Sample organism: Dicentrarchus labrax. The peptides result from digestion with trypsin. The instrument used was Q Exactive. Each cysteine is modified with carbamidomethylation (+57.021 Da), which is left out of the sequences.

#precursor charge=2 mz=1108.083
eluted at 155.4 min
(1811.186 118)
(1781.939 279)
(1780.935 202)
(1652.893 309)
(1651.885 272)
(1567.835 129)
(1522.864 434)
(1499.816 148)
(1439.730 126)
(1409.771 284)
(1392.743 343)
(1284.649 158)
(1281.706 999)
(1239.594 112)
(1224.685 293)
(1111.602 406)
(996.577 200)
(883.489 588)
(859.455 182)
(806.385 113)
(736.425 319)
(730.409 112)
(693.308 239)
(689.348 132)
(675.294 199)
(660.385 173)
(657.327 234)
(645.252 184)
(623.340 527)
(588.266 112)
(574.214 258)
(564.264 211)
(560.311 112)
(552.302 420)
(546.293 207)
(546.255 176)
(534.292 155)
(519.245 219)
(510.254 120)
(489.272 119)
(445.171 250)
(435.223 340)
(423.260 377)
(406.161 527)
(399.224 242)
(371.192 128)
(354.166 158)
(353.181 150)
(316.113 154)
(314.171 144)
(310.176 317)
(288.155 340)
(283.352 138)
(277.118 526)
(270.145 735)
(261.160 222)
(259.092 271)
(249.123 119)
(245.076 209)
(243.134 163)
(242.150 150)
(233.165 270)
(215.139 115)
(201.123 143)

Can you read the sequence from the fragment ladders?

The precursor sits at m/z 1108.083 with charge 2+, so the neutral mass is 2214.151 Da.

The y ladder begins at 19.018 (water plus a proton) and is read from the C-terminus:
y2 310.176: +291.158 = a gap that could be K + Y
y3 423.260: +113.084 = L/I
y4 552.302: +129.042 = E
y5 623.340: +71.038 = A
y6 736.425: +113.085 = L/I
y7 883.489: +147.064 = F
y8 996.577: +113.088 = L/I
y9 1111.602: +115.025 = D
y10 1224.685: +113.083 = L/I
y11 1281.706: +57.021 = G
y12 1409.771: +128.065 = Q
y14 1651.885: +242.114 = a gap that could be E + L/I, or N + Q
y15 1780.935: +129.050 = E
From the end of the y ladder to the whole peptide (MH+): 434.22 = an unread stretch

b series, read from the N-terminus, starting from a proton (1.007):
b(n) 288.155: +287.148 = a gap that could be M + R
b(n) 435.223: +147.068 = F
b(n) 564.264: +129.041 = E
b(n) 693.308: +129.044 = E
b(n) 806.385: +113.077 = L/I

Together the steps give [287.148]FEELQGLDLFLAEL[291.158], with each open stretch written as its mass. Read L as L or I.

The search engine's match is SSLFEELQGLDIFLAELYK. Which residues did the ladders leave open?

SSL weighs 287.148, for the gap of 287.148.
YK weighs 291.158, for the gap of 291.158.
Total: 2214.146 Da calculated, 2214.151 Da from the precursor.

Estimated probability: 0.99
Peak labels:
y2 +YK 310.176
y3 +L 423.260
y4 +E 552.302
y5 +A 623.340
y6 +L 736.425
y7 +F 883.489
y8 +I 996.577
y9 +D 1111.602
y10 +L 1224.685
y11 +G 1281.706
y12 +Q 1409.771
y14 +EL 1651.885
y15 +E 1780.935
b3 +SSL 288.155
b4 +F 435.223
b5 +E 564.264
b6 +E 693.308
b7 +L 806.385
y4-H2O 534.292
y12-NH3 1392.743
b3-H2O 270.145
b5-H2O 546.255
b6-H2O 675.294
int(SL) 201.123
int(EL-CO) 215.139
int(LF-CO) 233.165
int(LQ) 242.150
int(EL) 243.134
int(FE-CO) 249.123
int(EE) 259.092
int(LF) 261.160
int(FE) 277.118
int(LAE) 314.171
int(ELQ-H2O) 353.181
int(ELQ) 371.192
int(GLDI) 399.224
int(FEE) 406.161
int(LDIF) 489.272
int(LFEE) 519.245
y14+i 1652.893
y15+i 1781.939